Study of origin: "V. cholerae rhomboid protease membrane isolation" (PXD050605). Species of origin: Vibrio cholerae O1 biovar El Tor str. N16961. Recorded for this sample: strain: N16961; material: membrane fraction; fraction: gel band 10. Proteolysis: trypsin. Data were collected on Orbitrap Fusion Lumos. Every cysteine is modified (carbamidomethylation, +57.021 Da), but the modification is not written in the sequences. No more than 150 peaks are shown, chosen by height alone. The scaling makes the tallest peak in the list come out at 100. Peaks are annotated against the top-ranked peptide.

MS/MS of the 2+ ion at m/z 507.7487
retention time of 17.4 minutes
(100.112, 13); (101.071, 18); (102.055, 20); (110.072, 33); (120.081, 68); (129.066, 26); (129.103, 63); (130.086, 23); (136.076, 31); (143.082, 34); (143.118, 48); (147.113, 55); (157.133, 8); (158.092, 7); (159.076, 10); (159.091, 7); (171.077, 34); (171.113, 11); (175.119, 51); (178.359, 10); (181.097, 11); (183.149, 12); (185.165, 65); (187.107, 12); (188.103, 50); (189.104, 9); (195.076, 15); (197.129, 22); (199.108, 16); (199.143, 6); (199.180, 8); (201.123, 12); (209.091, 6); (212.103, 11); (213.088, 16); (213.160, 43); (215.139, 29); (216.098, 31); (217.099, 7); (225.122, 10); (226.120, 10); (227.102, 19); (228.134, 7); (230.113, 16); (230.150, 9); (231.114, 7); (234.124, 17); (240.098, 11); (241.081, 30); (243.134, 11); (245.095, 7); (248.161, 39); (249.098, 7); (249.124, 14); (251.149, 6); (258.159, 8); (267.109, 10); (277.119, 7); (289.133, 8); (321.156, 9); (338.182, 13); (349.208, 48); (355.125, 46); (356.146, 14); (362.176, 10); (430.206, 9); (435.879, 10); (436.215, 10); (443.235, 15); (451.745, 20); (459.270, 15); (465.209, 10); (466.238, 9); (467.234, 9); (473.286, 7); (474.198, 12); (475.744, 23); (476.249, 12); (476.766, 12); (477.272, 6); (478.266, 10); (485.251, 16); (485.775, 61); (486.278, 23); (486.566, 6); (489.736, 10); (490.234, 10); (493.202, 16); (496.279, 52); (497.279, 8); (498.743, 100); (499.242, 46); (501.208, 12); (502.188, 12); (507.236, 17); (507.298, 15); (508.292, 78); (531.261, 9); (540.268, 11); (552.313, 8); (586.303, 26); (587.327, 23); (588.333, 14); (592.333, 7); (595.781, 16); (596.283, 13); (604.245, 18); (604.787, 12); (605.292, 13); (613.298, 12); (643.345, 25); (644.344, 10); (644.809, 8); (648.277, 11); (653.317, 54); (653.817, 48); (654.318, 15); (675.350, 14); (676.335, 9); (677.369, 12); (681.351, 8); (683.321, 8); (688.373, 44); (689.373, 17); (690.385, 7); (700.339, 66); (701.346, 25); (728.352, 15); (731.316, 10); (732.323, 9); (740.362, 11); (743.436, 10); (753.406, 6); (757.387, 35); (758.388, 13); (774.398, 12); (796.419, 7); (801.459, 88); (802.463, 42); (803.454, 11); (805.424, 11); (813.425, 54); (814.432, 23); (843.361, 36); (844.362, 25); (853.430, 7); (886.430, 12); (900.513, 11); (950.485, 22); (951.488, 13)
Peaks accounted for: a1 at 101.071, imm. E at 102.055, imm. F at 120.081, y1-H2O at 129.103, y1-NH3 at 130.086, y1 at 147.113, a2 at 230.113, y2-H2O at 230.150, b2-H2O at 240.098, b2-NH3 at 241.081, y2 at 248.161, y3 at 349.208, b3-NH3 at 355.125, y4-H2O at 478.266, y4 at 496.279, y4 isotope at 497.279, prec-H2O++ at 498.743, prec-H2O++ isotope at 499.242, b4-H2O at 501.208, y5 at 643.345, y5 isotope at 644.344, b5-H2O at 648.277, y6-NH3 at 740.362, y6 at 757.387, y6 isotope at 758.388, y7 at 886.430
Suggested sequence: QENFFTTK, 99%
Modified residues: none; Elemental formula: C46H67N11O15; Monoisotopic mass: 1013.4818 Da; Error: +1.0 ppm; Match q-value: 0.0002; Neutral mass: 1013.483 Da; Residues whose order the peaks leave open: none
Probably co-isolated: NTPEEHLNTFYR, charge 3, m/z 507.58; its peaks: y1 at 175.119, b2 at 216.098, y2 at 338.182, y3 at 485.251, y4 at 586.303, y5 at 700.339, y6 at 813.425, y7 at 950.485